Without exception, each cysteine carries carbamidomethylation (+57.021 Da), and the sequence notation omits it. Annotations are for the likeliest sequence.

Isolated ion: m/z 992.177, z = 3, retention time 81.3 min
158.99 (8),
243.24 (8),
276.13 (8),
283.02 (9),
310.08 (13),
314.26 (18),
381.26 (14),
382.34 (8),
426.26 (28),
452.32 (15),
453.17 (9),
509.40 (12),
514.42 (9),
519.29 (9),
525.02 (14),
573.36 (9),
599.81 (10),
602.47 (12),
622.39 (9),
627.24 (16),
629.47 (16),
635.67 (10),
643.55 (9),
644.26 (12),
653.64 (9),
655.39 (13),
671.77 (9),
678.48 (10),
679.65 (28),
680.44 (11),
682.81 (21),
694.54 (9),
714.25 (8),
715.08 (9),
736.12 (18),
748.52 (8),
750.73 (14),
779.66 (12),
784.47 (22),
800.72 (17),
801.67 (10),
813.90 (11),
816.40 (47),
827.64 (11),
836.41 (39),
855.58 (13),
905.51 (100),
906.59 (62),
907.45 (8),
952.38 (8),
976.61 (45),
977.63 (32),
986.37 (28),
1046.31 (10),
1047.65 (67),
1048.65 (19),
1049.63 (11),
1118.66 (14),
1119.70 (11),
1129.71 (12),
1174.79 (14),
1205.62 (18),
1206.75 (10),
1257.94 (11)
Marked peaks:
310.08: y2
381.26: y3
452.32: y4
509.40: y5
622.39: y6
905.51: y9
976.61: y10
1047.65: y11
1118.66: y12
1205.62: y13
519.29: b5
816.40: b8
736.12: b16^2+
836.41: b18^2+
800.72: b17^2+ or y17-H2O^2+
986.37: precursor-H2O^3+
906.59: y9 iso1
977.63: y10 iso1
1048.65: y11 iso1
1119.70: y12 iso1
1206.75: y13 iso1
Match: TAAFKPAEPGSASAAIEAVSAAAPDALGAAYK [secure]
Elemental formula: C132H208N34O44
Calculated monoisotopic mass: 2973.5084 Da
Matched intensity: 54%
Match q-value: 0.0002
Measured neutral mass: 2973.509 Da
Order not shown by the fragments: T1-K5, P6-E8, P9-I16, E17-A18, P24-A26, Y31-K32

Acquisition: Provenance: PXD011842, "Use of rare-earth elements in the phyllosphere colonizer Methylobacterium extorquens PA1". Species of origin: Methylorubrum extorquens PA1. Experimental condition: strain: PA1; material: bacterial cells. Cleavage enzyme: trypsin. Fragmentation was carried out by HCD, with Orbitrap Fusion as the instrument. The fragment scans are low resolution (about ±0.5 m/z).